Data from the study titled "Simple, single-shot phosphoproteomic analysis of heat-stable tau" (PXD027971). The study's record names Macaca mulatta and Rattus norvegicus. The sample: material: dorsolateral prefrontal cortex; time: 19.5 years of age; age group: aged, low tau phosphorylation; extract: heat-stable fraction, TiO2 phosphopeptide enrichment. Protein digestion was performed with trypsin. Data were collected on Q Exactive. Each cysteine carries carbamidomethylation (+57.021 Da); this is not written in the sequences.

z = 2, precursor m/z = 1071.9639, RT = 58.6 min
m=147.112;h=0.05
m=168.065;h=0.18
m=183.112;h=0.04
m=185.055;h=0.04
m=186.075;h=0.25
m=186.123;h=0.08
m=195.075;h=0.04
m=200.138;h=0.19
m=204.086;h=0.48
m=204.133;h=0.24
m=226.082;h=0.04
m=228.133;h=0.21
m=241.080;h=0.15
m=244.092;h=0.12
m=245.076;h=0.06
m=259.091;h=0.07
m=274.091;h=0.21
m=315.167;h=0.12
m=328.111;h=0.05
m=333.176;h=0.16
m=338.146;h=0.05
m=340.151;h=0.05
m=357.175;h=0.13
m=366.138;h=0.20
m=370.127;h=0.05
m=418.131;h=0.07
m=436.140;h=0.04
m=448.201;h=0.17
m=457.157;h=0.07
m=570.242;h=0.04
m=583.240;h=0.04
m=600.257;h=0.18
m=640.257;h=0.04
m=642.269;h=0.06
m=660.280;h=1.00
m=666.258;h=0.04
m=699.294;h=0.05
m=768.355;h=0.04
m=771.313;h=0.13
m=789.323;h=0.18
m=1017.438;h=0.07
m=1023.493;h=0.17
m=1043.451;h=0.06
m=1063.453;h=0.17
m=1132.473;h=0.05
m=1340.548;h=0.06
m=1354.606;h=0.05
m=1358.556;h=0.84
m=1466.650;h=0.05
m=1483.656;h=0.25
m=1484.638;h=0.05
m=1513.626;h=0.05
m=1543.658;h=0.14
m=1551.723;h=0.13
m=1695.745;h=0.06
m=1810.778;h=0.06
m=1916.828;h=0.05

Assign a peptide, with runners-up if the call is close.
NLENEGKPEDEVEPDDEGK
Posterior probability: 90%

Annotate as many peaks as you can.
147.112 = y1, 186.123 = y2-18, 200.138 = a2, 204.133 = y2, 226.082 = EN-18 internal, 228.133 = b2, 244.092 = EN internal, 245.076 = ED internal, 315.167 = y3-18, 328.111 = PDD internal, 333.176 = y3, 340.151 = b3-17, 357.175 = b3, 448.201 = y4, 457.157 = EPDD internal, 570.242 = PEDEV internal, 600.257 = b5, 640.257 = b6-17, 642.269 = y6-18, 660.280 = y6, 768.355 = b7-17, 771.313 = y7-18, 789.323 = y7, 1017.438 = y9, 1063.453 = prec-17^2, 1340.548 = y12-18, 1354.606 = b12, 1358.556 = y12, 1483.656 = b13, 1543.658 = y14

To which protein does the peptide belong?
Transcription elongation factor A like 6 (TCEAL6, F6V1R2, Macaca mulatta), residues 11 to 29 (other genes whose proteins hold it: 4).

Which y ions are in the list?
y1, y2, y3, y4, y6, y7, y9, y12 and y14.

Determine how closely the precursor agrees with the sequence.
Using the theoretical m/z of 1071.9691, one obtains an error of -4.9 ppm.

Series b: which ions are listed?
b2, b3, b5, b12 and b13.